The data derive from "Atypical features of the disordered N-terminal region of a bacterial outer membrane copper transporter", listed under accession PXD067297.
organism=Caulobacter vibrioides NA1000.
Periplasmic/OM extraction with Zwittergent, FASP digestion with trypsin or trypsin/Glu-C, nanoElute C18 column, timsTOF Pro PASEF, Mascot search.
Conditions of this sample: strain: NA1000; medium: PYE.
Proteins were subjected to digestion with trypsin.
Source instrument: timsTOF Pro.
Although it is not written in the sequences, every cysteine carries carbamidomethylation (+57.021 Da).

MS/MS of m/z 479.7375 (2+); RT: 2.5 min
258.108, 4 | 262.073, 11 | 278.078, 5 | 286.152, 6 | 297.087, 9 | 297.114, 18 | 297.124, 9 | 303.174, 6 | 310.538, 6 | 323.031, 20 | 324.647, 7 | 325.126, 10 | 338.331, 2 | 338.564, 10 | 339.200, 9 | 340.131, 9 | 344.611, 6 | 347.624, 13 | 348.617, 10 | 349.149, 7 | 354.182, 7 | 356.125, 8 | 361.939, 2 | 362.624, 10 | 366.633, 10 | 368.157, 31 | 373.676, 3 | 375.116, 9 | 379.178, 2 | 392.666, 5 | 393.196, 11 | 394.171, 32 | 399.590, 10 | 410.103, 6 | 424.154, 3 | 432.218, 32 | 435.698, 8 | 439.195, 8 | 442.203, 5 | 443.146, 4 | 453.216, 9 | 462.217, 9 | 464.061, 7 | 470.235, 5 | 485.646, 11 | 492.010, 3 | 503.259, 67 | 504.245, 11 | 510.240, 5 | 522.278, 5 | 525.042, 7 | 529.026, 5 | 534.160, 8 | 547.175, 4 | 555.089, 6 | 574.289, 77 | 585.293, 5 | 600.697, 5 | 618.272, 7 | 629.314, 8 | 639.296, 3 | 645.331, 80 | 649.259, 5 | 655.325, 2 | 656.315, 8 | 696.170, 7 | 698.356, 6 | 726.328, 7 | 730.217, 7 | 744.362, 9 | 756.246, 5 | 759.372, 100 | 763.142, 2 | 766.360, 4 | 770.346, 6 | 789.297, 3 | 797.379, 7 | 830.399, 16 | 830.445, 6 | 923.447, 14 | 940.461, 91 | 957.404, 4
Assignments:
303.174,y3
432.218,y4
503.259,y5
574.289,y6
645.331,y7
759.372,y8
830.399,y9
297.124,b3-NH3
368.157,b4-NH3
439.195,b5-NH3
510.240,b6-NH3
766.360,b9-H2O
286.152,a3
258.108,internal AEG
Rank 1: QANAAAEGAR - secure
Precursor error: -2.5 ppm
Bond coverage: 7 of 9
From protein: Methyl-accepting chemotaxis protein (CCNA_01465, A0A0H3C800)
Neutral mass: 957.460 Da
Residues the ladder does not order: G8-R10